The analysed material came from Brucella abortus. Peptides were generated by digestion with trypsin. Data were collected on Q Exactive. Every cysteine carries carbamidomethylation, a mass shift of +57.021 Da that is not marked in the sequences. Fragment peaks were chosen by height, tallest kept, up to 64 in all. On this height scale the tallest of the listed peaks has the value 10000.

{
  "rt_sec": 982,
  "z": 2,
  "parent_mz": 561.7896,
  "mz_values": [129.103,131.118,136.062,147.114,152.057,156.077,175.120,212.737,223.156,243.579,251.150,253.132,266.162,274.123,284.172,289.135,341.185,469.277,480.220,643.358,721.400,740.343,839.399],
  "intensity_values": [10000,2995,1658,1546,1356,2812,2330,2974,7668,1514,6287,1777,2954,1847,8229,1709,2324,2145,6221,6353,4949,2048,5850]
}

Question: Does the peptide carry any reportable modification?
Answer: No modification to report.

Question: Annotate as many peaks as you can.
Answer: 129.103 -> y1-H2O, 284.172 -> y2, 223.156 -> a2, 643.358 -> y5, 251.150 -> b2, 480.220 -> b4, 839.399 -> b7, 266.162 -> y2-H2O, 740.343 -> b6, 289.135 -> b5(2+), 147.114 -> y1

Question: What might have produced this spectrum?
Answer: HLNDPYVHK (0.99)

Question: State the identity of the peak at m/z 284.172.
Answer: Peak m/z 284.172 -> y2: the last 2 residues (HK), charge 1+.

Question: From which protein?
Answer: Ribosomal RNA large subunit methyltransferase E (rlmE, Q578H4), residues 46 to 54.

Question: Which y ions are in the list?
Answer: y1, y2 and y5.

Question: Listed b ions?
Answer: b2, b4, b5, b6 and b7.